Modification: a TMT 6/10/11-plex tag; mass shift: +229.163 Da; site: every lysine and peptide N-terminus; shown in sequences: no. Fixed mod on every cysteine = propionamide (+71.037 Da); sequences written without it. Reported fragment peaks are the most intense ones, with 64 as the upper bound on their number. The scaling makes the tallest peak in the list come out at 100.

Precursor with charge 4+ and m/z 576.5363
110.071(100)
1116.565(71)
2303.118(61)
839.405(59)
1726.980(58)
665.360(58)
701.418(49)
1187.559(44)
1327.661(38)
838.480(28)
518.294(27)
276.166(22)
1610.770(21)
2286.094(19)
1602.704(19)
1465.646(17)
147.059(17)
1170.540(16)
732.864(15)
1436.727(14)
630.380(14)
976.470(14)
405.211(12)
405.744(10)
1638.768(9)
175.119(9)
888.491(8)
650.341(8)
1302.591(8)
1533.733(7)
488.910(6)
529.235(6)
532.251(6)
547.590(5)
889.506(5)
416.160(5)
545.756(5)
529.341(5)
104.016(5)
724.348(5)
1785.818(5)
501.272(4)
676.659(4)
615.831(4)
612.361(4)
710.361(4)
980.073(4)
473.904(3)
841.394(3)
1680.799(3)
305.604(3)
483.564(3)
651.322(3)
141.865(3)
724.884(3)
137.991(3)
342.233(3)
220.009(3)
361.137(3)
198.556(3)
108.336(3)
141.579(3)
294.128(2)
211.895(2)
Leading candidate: IWTAHYDPNHCFIETR
Est. probability: 99%
Competing matches: -
Mods: only the fixed ones | Backbone bonds with an ion: 13 of 15 | From protein: Alpha-1,3/1,6-mannosyltransferase ALG2 (Alg2, Q9DBE8) | Measured neutral mass: 2302.116 Da
Ions assigned: 175.119: y1; 276.166: y2; 405.211: y3; 518.294: y4; 665.360: y5; 839.405: y6; 976.470: y7; 545.756: y8 2+; 1187.559: y9; 1302.591: y10; 1465.646: y11; 1602.704: y12; 630.380: b3; 701.418: b4; 838.480: b5; 501.272: b6 2+; 1116.565: b7; 1327.661: b9; 732.864: b10 2+; 488.910: b10 3+; 1638.768: b11; 1785.818: b12; 676.659: b14 3+; 1170.540: y9-NH3; 612.361: b3-H2O; 724.348: b10-NH3 2+; 1610.770: a11; 2303.118: precursor; 110.071: Imm-H

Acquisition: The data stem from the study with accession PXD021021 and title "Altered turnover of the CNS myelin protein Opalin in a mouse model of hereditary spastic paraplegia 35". The specimen is from Mus musculus. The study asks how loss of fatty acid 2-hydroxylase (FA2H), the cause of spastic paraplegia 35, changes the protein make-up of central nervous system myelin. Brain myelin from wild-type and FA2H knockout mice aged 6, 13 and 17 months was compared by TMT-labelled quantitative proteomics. Sample conditions: material: brain myelin; mixed conditions: wild type and FA2H knockout at 6, 13 and 17 months. The protease here was trypsin. The instrument used was LTQ Orbitrap Velos. Charge deconvolution was applied to those fragments whose charge was readable.